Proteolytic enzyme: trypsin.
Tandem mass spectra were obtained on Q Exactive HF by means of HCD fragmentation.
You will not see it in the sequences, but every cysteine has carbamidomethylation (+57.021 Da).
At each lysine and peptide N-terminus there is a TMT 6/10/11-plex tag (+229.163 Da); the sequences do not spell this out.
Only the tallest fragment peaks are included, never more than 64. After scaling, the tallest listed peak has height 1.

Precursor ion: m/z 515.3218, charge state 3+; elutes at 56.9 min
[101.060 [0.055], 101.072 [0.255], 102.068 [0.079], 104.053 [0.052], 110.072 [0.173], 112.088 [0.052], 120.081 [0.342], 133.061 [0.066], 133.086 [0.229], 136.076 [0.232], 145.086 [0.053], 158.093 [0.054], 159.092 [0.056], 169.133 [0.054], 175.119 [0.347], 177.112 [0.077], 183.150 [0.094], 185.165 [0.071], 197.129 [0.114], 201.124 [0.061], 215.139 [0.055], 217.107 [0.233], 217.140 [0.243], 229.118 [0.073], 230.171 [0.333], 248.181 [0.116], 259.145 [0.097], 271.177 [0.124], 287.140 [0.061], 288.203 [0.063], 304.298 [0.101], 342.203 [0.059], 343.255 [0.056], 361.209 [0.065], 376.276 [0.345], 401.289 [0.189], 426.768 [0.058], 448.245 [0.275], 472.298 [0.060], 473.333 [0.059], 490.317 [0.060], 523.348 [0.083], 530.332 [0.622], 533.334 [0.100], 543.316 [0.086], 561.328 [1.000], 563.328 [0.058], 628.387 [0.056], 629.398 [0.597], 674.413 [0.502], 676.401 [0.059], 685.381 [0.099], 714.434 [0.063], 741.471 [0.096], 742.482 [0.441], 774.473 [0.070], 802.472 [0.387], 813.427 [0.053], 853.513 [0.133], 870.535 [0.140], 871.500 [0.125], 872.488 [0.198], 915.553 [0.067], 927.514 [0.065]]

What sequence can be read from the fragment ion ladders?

The precursor at m/z 515.3218 with charge 3+ has a neutral mass of 1542.944 Da.

For the y series, read from the C-terminus and start from water plus a proton (19.018):
y1 175.119: +156.101 = R
y2 288.203: +113.084 = L/I
y3 401.289: +113.086 = L/I
y4 530.332: +129.043 = E
y5 629.398: +99.066 = V
y6 742.482: +113.084 = L/I
y7 870.535: +128.053 = Q
From the last y ion up to MH+: 673.42 = a gap that this step does not resolve

The b series goes from the N-terminus, and its starting value is a proton (1.007):
b1 361.209: +360.202 = M with the terminal +229.16
b2 448.245: +87.036 = S
b3 561.328: +113.083 = L/I
b4 674.413: +113.085 = L/I
b5 802.472: +128.059 = Q
b6 915.553: +113.081 = L/I

Result: MSLLQLVEILR, 1542.937 Da (calculated). These steps cannot tell L from I.

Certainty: almost certain, 99%
Peak labels: 175.119 y1; 288.203 y2; 401.289 y3; 530.332 y4; 629.398 y5; 742.482 y6; 870.535 y7; 361.209 b1; 448.245 b2; 561.328 b3; 674.413 b4; 802.472 b5; 915.553 b6; 158.093 y1-NH3; 271.177 y2-NH3; 853.513 y7-NH3; 426.768 y7-H2O++; 543.316 b3-H2O; 533.334 a3; 774.473 a5; 201.124 SL internal; 229.118 VE internal; 342.203 LVE internal; 101.072 Q immonium; 104.053 M immonium; 112.088 R-NH3 immonium; 230.171 tag ion